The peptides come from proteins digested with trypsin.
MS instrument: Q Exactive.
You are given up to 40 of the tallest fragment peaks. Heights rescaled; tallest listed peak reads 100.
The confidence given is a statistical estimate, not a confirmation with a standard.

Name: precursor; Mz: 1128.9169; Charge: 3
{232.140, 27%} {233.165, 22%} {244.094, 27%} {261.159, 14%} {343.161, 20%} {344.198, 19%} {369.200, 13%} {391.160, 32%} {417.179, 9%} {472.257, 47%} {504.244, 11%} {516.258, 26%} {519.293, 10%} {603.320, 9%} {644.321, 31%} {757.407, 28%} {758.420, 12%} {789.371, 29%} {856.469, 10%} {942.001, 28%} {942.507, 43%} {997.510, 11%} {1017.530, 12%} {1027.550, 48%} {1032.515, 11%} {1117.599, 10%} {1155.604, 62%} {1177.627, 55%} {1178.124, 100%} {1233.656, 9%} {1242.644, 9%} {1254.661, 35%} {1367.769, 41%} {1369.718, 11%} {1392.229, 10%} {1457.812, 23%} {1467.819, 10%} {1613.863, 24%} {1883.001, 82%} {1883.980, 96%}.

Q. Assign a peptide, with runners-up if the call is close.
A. IFDQVDALEPVFQPGDFVLVQGNVIQFHGR
ID confidence: confident

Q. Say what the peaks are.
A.
232.14	y2
369.20	y3
516.26	y4
644.32	y5
757.41	y6
856.47	y7
1027.55	y9
1155.60	y10
1254.66	y11
1367.77	y12
1613.86	y14
1883.00	y17
942.00	y17++
1177.63	y21++
261.16	b2
504.24	b4
603.32	b5
789.37	b7
997.51	y18-NH3++
1233.66	y22-NH3++
233.17	a2
244.09	internal-DQ
343.16	internal-DQV
344.20	internal-PVF
391.16	internal-FDQ
417.18	internal-PGDF
472.26	internal-PVFQ
942.51	y17++ iso1
1178.12	y21++ iso1

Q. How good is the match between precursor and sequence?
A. With a calculated m/z of 1128.9174, the error comes to -0.4 ppm.

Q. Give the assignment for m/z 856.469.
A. m/z 856.469 is identified as y7, representing the last 7 residues (VIQFHGR), charge 1+.

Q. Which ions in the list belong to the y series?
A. y2, y3, y4, y5, y6, y7, y9, y10, y11, y12, y14, y17 and y21.

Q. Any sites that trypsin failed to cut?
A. The peptide contains none.